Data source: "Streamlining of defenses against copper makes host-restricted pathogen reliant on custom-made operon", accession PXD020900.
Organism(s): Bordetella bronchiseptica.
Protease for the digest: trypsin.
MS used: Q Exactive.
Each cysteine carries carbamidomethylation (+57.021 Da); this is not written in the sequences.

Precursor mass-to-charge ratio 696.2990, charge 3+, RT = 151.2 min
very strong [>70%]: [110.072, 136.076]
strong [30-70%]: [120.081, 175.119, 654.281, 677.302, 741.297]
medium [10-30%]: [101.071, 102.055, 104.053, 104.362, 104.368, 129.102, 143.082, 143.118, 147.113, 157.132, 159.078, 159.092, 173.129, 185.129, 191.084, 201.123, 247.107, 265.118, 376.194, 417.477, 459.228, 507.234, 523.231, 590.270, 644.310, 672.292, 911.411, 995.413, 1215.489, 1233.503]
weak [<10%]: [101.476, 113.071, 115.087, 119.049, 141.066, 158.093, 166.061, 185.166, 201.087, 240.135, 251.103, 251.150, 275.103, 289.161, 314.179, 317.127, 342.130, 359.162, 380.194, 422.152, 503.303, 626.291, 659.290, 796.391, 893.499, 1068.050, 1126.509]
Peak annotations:
175.119,y1 +R
289.161,y2 +N
376.194,y3 +S
507.234,y4 +M
654.281,y5 +M(ox)
741.297,y6 +S
911.411,y8 +GL
422.152,b3 +EYE
672.292,b5 +IH
1233.503,b10
158.093,y1-NH3
359.162,y3-NH3
590.270,y5-CH4SO
677.302,y6-CH4SO
275.103,b2-H2O
995.413,b8-H2O
1215.489,b10-H2O
102.055,a1
265.118,a2
173.129,internal LS-CO
201.123,internal LS
251.150,internal IH
342.130,internal PED
380.194,internal EIH
104.053,M immonium
110.072,H immonium
136.076,Y immonium
Assignment: EYEIHPEDYGLSM(ox)MSNR, 0.50; EYEIHPEDYGLSMM(ox)SNR, 0.45
The peaks do not settle the modification site.
Protein: Anthranilate phosphoribosyltransferase (trpD, Q7WEK7) | Organism: Bordetella bronchiseptica | Neutral mass: 2085.875 Da